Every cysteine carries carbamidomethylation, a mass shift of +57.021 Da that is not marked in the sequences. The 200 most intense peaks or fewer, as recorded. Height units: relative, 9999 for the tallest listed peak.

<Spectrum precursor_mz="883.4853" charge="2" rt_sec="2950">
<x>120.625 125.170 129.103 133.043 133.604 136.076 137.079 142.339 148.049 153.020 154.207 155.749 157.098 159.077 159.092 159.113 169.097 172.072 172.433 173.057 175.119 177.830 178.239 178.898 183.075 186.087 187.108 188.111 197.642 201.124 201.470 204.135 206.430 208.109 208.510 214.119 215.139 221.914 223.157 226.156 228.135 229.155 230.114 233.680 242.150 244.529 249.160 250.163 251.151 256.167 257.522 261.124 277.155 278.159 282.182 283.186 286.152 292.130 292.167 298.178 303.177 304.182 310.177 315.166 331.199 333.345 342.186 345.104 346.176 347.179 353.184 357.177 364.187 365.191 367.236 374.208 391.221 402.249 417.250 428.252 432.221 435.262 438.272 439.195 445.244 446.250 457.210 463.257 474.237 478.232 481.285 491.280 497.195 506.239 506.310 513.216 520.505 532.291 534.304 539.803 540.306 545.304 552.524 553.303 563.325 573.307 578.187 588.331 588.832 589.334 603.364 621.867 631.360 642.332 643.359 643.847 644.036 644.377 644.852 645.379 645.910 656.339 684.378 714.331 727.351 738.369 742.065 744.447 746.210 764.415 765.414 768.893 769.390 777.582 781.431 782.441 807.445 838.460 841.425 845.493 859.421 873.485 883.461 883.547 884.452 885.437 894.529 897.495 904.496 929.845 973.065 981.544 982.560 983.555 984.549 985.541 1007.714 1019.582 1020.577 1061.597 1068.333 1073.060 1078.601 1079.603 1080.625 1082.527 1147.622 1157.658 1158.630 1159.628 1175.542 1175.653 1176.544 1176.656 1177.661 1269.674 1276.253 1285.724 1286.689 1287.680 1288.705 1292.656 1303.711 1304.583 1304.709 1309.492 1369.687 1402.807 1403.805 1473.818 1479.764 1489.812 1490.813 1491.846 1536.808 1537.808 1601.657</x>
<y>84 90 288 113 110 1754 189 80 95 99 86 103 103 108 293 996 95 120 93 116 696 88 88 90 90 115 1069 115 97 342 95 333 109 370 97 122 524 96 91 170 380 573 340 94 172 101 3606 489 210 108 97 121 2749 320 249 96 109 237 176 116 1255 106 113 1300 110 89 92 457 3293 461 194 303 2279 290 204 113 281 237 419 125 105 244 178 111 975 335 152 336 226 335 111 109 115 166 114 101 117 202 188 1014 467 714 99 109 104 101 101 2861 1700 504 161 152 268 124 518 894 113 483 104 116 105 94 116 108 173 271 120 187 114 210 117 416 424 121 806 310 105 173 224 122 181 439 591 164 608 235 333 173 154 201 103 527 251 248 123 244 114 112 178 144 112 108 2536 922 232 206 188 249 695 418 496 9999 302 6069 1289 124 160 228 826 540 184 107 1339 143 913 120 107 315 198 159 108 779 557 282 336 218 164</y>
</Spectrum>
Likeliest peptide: YISVQPPSLHVLEQR (99%)
Modified residues: none; Mass error: +2.1 ppm; Intensity explained: 71%; Cleavages seen: 12 of 14; Species: Homo sapiens; Neutral mass: 1764.956 Da
Ions assigned:
1175.653	y10
1176.656	y10 isotope
249.160	a2
346.176	b3-H2O
588.331	y10^2
277.155	b2
1078.601	y9
364.187	b3
136.076	imm(Y)
588.832	y10^2 isotope
1303.711	y11
315.166	int. SVQ
1177.661	y10 2nd isotope
303.177	y2
187.108	int. SV
539.803	y9^2
159.113	int. SV-CO
445.244	b4-H2O
1079.603	y9 isotope
1304.709	y11 isotope
643.847	y11-NH3^2
1286.689	y11-NH3
781.431	y6
1489.812	y13
545.304	y4
175.119	y1
1158.630	y10-NH3
1490.813	y13 isotope
981.544	y8
643.359	y11-H2O^2
589.334	y10^2 2nd isotope
250.163	a2 isotope
644.377	y5
540.306	y9^2 isotope
347.179	b3-H2O isotope
1159.628	y10-NH3 isotope
228.135	int. VQ
201.124	int. IS
463.257	b4
446.250	b4-H2O isotope
278.159	b2 isotope
782.441	y6 isotope
365.191	b3 isotope
631.360	int. PPSLHV
985.541	b9
435.262	a4
251.151	int. LH
532.291	int. PPSLH
137.079	imm(Y) isotope
534.304	int. PSLHV
428.252	int. ISVQ
298.178	int. PSL
645.379	y5 isotope
188.111	int. SV isotope
491.280	y8^2
286.152	y2-NH3
304.182	y2 isotope
432.221	y3
573.307	b5-H2O
169.097	int. SV-H2O
223.157	int. LH-CO

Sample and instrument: Origin (species): Homo sapiens. Sample conditions: clinical group: histologically normal; time: adult; material: monocytes; extract: basic reversed-phase peptide fractionation; method: basic reversed-phase fractionation, LTQ Orbitrap Elite; fraction: 02. The fragments were produced by HCD.